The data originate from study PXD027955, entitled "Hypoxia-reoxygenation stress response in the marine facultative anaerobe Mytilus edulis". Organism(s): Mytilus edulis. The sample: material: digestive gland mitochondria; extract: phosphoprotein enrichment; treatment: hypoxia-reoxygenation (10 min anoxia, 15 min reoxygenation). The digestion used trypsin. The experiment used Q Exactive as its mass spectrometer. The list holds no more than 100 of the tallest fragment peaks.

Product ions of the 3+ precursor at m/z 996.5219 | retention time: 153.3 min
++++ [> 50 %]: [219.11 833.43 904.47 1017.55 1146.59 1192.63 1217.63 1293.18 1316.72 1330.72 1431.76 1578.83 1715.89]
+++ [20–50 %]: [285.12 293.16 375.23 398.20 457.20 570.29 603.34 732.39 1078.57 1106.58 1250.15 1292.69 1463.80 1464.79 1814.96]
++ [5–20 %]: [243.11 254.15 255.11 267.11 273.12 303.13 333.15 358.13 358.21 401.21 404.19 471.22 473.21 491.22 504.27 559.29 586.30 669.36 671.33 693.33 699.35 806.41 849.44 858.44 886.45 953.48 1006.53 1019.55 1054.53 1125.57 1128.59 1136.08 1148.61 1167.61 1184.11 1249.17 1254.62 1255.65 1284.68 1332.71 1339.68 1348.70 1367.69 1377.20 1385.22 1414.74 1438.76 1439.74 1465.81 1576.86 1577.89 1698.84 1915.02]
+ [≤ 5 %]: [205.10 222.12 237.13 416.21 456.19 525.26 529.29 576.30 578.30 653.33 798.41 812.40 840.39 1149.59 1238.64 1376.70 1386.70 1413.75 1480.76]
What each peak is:
904.47: y8
1715.89: y15
1431.76: y13
833.43: y7
1217.63: y11
1578.83: y14
1017.55: y9
1293.18: y23++ isotope
1146.59: y10
1330.72: y12
1192.63: y21++
219.11: b2
1814.96: y16
603.34: y5
1292.69: y23++
732.39: y6
375.23: y3
1078.57: y19++
457.20: DNQV internal
333.15: FGQ internal
1136.08: y20++
504.27: y4
255.11: GQS-H2O internal
273.12: GQS internal
471.22: LDNQ internal
1249.17: y22++
1385.22: y25++
849.44: y15-H2O++
358.13: DNQ internal
491.22: b5
1377.20: y25-NH3++ isotope
473.21: b5-H2O
243.11: NQ internal
1128.59: b21++
886.45: y8-H2O
404.19: b4
358.21: y3-NH3
586.30: b6-H2O
1698.84: y15-NH3
1414.74: y13-NH3
1376.70: y25-NH3++
205.10: FG internal
237.13: VH internal
1413.75: y13-H2O
Call: AFGQSILDNQVVHFTLAELATEVESLR
ID confidence: very strong, 99%
Mods: none; Formula: C133H211N35O43; Error: +1.3 ppm; Share of listed intensity explained: 68%; Cleavages seen: 20 of 26; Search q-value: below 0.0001; From protein: AtuD (MEDL_7309, A0A8S3Q7W6); Species: Mytilus edulis; Precursor neutral mass: 2986.544 Da